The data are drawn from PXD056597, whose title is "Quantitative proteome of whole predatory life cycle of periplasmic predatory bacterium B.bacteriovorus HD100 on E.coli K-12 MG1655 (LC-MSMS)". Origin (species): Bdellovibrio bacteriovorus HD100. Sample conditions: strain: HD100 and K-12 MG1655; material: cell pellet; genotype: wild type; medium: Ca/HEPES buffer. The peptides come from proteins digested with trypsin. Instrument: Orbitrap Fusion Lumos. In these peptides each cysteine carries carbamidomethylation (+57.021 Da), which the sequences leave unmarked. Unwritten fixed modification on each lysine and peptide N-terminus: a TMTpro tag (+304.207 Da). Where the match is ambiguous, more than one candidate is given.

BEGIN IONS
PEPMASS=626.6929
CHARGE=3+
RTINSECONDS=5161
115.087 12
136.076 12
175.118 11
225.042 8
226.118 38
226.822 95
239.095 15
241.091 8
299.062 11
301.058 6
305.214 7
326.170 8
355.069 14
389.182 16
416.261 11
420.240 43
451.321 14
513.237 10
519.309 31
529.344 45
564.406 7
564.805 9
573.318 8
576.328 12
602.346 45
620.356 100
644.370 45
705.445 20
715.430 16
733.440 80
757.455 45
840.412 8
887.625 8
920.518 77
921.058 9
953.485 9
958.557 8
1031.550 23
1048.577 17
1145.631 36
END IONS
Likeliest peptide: DVTLPQYIDLLQR
Confidence: firm
Formula: C79[13C]7H141N19[15N]2O25; Monoisotopic mass: 1877.0583 Da; Precursor mass error: -0.8 ppm; Backbone bonds with an ion: 11 of 12; Species: Bdellovibrio bacteriovorus; Residues whose order the peaks leave open: L11-Q12
Fragment ions: imm(Y) at 136.076, y1 at 175.118, internal-PQ at 226.118, cleaved tag at 305.214, internal-PQY at 389.182, y3 at 416.261, b1 at 420.240, b2 at 519.309, y4 at 529.344, y9-NH3^2 at 564.805, y9^2 at 573.318, b3-H2O at 602.346, b3 at 620.356, y5 at 644.370, a4 at 705.445, b4-H2O at 715.430, b4 at 733.440, y6 at 757.455, y7 at 920.518, b6 at 958.557, y8-NH3 at 1031.550, y8 at 1048.577, y9 at 1145.631